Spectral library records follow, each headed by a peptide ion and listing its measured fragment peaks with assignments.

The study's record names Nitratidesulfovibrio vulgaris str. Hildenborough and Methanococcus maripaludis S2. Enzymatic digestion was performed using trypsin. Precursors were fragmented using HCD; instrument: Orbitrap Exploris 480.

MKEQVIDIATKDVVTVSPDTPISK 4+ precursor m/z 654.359
129.102 27 y1-18
186.088 22
234.145 11 y2
235.108 50
263.103 26
285.156 19
314.136 11 internal PDT
364.149 10
379.209 80 y7^2
413.202 12
422.724 36 y8^2
444.285 25 y4
512.268 10
533.267 27
545.331 24 y5
560.944 11
616.314 18 b5
660.357 24 y6
686.862 19 b12^2
709.367 10
722.400 11
729.400 17 b6
736.395 26 b13^2
750.870 17
757.410 100 y7
785.932 23 b14^2
786.923 12
796.383 19
799.398 62
827.445 34 b15-18^2
836.455 21 b15^2
844.439 71
849.925 22
909.467 23
943.510 13 y9
957.512 16 b8
987.456 20
1022.554 16
1086.521 20
1185.603 13
Reliability: confident